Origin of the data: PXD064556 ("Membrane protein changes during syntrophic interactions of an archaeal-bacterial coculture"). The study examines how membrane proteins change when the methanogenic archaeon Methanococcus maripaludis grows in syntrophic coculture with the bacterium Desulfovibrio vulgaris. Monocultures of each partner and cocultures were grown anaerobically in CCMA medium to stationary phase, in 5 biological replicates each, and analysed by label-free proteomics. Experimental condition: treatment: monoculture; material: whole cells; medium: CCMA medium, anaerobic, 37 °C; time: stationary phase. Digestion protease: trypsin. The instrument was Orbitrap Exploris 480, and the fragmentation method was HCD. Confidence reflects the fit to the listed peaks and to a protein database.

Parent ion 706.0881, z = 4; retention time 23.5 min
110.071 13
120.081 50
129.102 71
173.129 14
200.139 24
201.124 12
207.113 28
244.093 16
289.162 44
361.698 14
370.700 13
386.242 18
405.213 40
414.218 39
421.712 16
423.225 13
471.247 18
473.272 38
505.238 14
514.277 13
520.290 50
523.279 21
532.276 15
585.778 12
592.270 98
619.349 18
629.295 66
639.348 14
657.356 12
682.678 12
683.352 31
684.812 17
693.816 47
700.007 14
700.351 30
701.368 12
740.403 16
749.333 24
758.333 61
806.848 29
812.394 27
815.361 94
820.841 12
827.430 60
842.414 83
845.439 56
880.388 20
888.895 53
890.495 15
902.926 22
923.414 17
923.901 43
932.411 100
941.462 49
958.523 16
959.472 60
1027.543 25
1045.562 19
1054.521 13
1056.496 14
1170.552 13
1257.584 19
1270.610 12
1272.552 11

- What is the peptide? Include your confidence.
  SGKLSPSTSISFNEESNDVHISTDGGR, probability 0.99

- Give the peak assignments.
  H immonium = 110.071, F immonium = 120.081, int(LS-28) = 173.129, int(LS) = 201.124, int(NE) = 244.093, y3 = 289.162, b8-18^2+ = 370.700, b4 = 386.242, b9-18^2+ = 414.218, y8^2+ = 421.712, b9^2+ = 423.225, y9^2+ = 471.247, b5 = 473.272, y5 = 505.238, b11-18^2+ = 514.277, b11^2+ = 523.279, y11^2+ = 585.778, y6 = 592.270, y12^2+ = 629.295, b7-18 = 639.348, b7 = 657.356, y13-18^2+ = 684.812, y13^2+ = 693.816, y14-18^2+ = 749.333, y14^2+ = 758.333, y15-17^2+ = 806.848, y15^2+ = 815.361, b9-18 = 827.430, y8 = 842.414, b9 = 845.439, y16-17^2+ = 880.388, y16^2+ = 888.895, y17-18^2+ = 923.414, y17-17^2+ = 923.901, y17^2+ = 932.411, b10 = 958.523, b11-18 = 1027.543, b11 = 1045.562, y11 = 1170.552, y12 = 1257.584
Another precursor seems to contribute: AKLNYEKTDIEEYPTFR [z=3] - b2 = 200.139, y4 = 520.290, y5 = 683.352, y6 = 812.394, y8 = 1054.521